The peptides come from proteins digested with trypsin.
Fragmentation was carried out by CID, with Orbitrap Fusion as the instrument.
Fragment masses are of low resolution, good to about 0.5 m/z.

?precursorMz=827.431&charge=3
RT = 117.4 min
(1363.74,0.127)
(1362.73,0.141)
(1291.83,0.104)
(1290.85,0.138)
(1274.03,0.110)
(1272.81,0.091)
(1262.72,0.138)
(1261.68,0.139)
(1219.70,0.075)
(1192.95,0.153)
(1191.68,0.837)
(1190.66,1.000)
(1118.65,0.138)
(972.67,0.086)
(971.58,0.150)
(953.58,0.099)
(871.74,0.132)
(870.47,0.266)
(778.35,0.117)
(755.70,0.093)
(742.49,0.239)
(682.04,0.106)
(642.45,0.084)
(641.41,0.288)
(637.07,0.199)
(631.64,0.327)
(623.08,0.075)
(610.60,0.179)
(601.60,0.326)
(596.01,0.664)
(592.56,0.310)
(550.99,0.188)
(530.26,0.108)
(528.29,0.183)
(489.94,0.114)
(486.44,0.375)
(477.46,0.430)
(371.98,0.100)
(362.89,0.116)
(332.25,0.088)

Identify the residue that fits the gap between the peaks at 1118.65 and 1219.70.
The gap equals 101.05 and corresponds to threonine (T), which has a residue mass of 101.05.

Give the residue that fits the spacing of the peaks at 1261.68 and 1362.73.
The peaks are 101.05 apart, matching threonine (T) with residue mass 101.05.

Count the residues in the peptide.
Its length is 20 residues.

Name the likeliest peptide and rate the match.
[TMT6plex]-AVQITQTFTAPDAEFTHFAR
Confidence in the match: very strong

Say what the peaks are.
371.98 (b5++); 486.44 (b7++); 489.94 (y8++); 528.29 (b3+); 530.26 (y4+); 596.01 (y10++); 610.60 (b9++); 631.64 (y11++); 637.07 (b10-H2O++); 641.41 (b4+); 642.45 (b4+ iso1); 682.04 (y12++); 742.49 (b5+); 755.70 (y13++); 778.35 (y6+); 870.47 (b6+); 953.58 (b7-H2O+); 971.58 (b7+); 972.67 (b7+ iso1); 1118.65 (b8+); 1190.66 (y10+); 1191.68 (y10+ iso1); 1219.70 (b9+); 1261.68 (y11+); 1262.72 (y11+ iso1); 1272.81 (b10-H2O+); 1290.85 (b10+); 1291.83 (b10+ iso1); 1362.73 (y12+); 1363.74 (y12+ iso1)

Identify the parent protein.
phosphoglycerate mutase (2,3-diphosphoglycerate-independent) (iPGM, A0SNX3), residues 303 to 322.